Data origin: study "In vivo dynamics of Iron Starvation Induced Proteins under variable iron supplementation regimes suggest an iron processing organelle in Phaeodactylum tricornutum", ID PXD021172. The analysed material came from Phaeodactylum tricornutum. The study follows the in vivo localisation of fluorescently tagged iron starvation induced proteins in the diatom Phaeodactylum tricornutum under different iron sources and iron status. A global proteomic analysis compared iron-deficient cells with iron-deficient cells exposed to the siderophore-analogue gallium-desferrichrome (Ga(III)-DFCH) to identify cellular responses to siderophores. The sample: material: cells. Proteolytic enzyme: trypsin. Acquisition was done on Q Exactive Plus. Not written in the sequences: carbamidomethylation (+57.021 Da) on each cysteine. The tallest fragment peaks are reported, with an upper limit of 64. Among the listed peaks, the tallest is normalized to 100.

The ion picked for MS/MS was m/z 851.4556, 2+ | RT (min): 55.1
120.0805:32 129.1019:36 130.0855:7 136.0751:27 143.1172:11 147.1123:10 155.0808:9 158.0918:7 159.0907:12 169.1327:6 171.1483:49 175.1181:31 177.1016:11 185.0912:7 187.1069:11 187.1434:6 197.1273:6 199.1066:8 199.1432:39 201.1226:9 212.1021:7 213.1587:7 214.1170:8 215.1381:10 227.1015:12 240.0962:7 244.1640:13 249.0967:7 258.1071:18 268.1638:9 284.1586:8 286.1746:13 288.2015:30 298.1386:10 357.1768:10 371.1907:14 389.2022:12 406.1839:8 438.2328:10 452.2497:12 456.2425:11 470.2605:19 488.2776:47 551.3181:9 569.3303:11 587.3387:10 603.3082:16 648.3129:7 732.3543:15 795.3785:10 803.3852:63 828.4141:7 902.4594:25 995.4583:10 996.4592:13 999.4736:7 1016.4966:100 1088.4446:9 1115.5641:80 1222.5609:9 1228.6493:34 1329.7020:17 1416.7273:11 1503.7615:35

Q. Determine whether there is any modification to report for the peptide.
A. No reportable modification.

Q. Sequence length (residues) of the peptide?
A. Number of residues: 16.

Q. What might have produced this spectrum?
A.
* VVSSTLVNVAEDAELR (99%)

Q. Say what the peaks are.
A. 1016.50 y9 | 1115.56 y10 | 803.39 y7 | 171.15 a2 | 488.28 y4 | 199.14 b2 | 1503.76 y14 | 1228.65 y11 | 175.12 y1 | 288.20 y2 | 902.46 y8 | 1329.70 y12 | 603.31 y5 | 732.35 y6 | 286.17 b3 | 389.20 int(SSTL) | 456.24 b5-H2O | 187.11 int(VS) | 1416.73 y13 | 569.33 b6-H2O | 215.14 int(TL) | 587.34 b6 | 268.16 b3-H2O | 214.12 int(VN) | 999.47 y9-NH3 | 213.16 int(LV) | 158.09 y1-NH3 | 187.14 int(TL-CO) | 197.13 int(TL-H2O)

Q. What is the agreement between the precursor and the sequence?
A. The theoretical m/z is 851.4545, which gives an error of +1.3 ppm.

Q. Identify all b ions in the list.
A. b2, b3 and b6.